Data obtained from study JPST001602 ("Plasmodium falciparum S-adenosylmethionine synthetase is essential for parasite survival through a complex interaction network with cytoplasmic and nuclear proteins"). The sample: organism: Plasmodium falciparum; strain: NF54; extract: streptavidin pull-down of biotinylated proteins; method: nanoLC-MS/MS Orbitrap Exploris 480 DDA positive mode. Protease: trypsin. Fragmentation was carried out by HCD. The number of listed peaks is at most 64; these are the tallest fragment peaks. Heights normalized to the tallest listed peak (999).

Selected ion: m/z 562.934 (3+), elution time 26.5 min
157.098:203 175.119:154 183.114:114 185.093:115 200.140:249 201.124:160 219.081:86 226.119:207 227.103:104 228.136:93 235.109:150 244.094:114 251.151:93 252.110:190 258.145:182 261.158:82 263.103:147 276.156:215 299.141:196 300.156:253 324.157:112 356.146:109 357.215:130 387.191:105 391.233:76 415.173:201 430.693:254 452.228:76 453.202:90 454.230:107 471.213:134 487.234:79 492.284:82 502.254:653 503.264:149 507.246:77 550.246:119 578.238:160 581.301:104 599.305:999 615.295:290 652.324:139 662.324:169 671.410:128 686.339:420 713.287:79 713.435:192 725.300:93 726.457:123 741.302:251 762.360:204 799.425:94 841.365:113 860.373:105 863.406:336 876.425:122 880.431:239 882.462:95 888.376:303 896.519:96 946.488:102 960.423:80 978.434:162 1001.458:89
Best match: YYNHYFLSPPEEK
Confidence in the match: 99%
Calculated monoisotopic mass: 1685.7726 Da; Explained intensity: 57%; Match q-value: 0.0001; Order taken from the database: Y2-H4, P10-E11, E12-K13
Explained peaks:
* 599.305 = y5+
* 502.254 = y4+
* 686.339 = y6+
* 888.376 = b6+
* 615.295 = y10-NH3++
* 300.156 = y5++
* 741.302 = b5+
* 276.156 = y2+
* 762.360 = y12++
* 157.098 = internal SP-CO
* 415.173 = internal YNH
* 299.141 = a2+
* 252.110 = internal NH
* 258.145 = y2-H2O+
* 201.124 = internal LS
* 578.238 = b4+
* 550.246 = a4+
* 185.093 = internal SP
* 183.114 = internal LS-H2O
* 324.157 = internal PPE
* 356.146 = internal PEE
* 860.373 = a6+
* 387.191 = y3-H2O+
* 227.103 = internal PE
* 581.301 = y5-H2O+
* 946.488 = y8+
* 799.425 = y7+
* 453.202 = internal PPEE
* 1001.458 = b7+